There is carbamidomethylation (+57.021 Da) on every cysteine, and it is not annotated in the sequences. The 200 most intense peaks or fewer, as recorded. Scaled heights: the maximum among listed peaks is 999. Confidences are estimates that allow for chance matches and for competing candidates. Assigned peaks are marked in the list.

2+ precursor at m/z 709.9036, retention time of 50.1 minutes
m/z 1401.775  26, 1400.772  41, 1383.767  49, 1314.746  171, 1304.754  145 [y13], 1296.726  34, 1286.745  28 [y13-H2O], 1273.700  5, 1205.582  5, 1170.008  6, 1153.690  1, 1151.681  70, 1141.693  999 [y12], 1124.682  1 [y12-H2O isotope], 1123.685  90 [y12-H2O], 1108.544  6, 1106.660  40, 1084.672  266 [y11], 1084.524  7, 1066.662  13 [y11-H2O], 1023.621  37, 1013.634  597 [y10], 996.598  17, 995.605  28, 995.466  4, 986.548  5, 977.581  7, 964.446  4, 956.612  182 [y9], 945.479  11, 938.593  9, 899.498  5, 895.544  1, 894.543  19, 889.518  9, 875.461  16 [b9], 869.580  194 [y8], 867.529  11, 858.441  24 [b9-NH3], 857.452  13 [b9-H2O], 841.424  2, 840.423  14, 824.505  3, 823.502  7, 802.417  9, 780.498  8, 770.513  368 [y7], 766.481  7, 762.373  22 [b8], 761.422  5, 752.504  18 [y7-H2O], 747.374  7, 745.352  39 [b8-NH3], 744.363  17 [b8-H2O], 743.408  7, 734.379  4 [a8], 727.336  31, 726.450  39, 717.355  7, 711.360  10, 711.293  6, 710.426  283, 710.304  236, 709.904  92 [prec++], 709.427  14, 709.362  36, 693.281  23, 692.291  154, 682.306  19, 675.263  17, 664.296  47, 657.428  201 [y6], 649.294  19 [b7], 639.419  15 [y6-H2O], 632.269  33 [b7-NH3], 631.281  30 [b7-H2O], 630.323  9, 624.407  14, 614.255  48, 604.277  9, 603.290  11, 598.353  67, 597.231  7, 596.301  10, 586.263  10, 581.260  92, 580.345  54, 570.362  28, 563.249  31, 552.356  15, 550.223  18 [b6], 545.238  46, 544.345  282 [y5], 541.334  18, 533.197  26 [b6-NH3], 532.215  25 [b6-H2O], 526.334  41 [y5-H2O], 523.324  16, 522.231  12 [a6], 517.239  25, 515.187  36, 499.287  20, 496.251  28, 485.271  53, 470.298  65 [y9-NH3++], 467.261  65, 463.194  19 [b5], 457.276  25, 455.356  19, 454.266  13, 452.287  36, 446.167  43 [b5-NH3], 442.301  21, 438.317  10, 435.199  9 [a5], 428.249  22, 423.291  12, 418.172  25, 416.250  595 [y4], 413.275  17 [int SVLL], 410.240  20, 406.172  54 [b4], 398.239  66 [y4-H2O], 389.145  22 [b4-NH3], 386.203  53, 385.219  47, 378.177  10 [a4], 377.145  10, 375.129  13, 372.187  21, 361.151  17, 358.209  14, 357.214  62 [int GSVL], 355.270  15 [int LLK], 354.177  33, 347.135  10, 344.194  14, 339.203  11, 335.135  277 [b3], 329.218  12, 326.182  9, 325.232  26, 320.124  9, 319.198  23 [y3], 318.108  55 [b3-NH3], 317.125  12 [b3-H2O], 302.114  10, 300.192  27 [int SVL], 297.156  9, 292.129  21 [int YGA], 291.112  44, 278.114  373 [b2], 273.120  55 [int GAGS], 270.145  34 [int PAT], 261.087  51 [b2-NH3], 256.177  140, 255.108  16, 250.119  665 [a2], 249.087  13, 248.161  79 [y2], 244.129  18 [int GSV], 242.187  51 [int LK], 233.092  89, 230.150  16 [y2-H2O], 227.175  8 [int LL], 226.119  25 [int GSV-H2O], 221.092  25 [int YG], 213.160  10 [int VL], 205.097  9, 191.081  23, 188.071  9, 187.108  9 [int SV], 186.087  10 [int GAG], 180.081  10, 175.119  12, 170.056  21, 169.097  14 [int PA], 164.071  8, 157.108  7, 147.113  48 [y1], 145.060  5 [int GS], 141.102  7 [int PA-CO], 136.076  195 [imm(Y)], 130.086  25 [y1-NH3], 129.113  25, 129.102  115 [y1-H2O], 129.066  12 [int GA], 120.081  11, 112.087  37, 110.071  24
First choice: NYGAGSVLLKPATK
Reliability: 0.99
Could also be: none
Mods: none
Molecular formula: C64H107N17O19
Monoisotopic mass: 1417.7929 Da
Mass error: -0.2 ppm
Share of listed intensity explained: 68%
Bond coverage: 13 of 13
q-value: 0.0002
Peptide ends: one end was not made by the enzyme
Residues whose order the peaks leave open: none

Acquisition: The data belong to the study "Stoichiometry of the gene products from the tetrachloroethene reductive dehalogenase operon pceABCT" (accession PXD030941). Sonication lysis, ultracentrifugation into soluble and membrane fractions, RapiGest, reduction/alkylation, Trypsin/LysC digestion, C18 stage tip; nanoLC C18 150 min gradient on Orbitrap Exploris 480, DDA top10 HCD. Proteins were digested with trypsin. Acquired on Orbitrap Exploris 480.